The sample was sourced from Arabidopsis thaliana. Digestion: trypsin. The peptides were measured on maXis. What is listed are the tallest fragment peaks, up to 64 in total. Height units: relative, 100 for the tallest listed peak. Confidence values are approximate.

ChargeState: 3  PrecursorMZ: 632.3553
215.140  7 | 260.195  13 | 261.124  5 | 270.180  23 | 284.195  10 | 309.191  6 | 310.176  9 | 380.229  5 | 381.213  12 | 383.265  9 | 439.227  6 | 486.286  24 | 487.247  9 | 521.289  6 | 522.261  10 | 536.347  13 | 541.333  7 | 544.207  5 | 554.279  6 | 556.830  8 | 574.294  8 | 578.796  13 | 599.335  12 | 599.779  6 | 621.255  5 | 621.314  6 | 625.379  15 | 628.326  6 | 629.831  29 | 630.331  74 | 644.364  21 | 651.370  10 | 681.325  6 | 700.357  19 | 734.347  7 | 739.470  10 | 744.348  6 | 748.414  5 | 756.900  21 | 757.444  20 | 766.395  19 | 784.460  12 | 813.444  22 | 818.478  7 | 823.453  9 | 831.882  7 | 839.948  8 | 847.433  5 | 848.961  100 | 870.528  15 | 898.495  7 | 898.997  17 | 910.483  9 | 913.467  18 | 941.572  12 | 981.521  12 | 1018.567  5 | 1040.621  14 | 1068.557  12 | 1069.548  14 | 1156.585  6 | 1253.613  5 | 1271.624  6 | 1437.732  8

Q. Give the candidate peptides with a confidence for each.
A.
1. VVALIKDDKFDDYLIK 0.99

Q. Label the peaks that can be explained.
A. y2 = 260.20 | y4 = 536.35 | y5 = 651.37 | y6 = 766.40 | y7 = 913.47 | y8²⁺ = 521.29 | y9 = 1156.59 | y9²⁺ = 578.80 | y10 = 1271.62 | y11²⁺ = 700.36 | y12²⁺ = 756.90 | y13²⁺ = 813.44 | y14²⁺ = 848.96 | y15²⁺ = 898.50 | y15³⁺ = 599.34 | b3 = 270.18 | b4 = 383.27 | b7 = 739.47 | y10-H2O = 1253.61 | y14-H2O²⁺ = 839.95 | int VAL = 284.20 | int KDDK = 487.25